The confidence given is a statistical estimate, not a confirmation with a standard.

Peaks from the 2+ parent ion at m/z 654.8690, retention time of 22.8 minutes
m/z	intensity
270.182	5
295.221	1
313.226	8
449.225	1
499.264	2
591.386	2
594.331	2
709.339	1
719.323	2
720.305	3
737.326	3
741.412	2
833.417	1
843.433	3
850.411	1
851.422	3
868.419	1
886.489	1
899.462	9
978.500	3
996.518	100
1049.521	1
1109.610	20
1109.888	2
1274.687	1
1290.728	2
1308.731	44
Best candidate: AKLPGTFGNYIK (99%)
Molecular formula: C62H97N15O16 | Calculated monoisotopic mass: 1307.7238 Da | Intensity explained: 65% | Bonds covered: 6 of 11 | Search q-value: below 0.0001 | Residues whose order the peaks leave open: A1-K2, G5-T6, G8-N9, Y10-K12
Ions assigned:
* 594.33 = y5
* 741.41 = y6
* 899.46 = y8
* 996.52 = y9
* 1109.61 = y10
* 313.23 = b3
* 886.49 = b9
* 978.50 = y9-H2O
* 295.22 = b3-H2O

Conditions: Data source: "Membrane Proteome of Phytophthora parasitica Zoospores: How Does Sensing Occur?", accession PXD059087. Sample from Phytophthora nicotianae. Conditions of this sample: material: zoospore flagella membrane fraction; time: zoospore stage; medium: V8 liquid medium, then 2% water agar for 7 days, zoospores released in water; extract: membrane-enriched (Mem-PER), SDS-PAGE gel band in-gel tryptic digest. Peptides were generated by digestion with trypsin. MS/MS acquired on timsTOF Pro.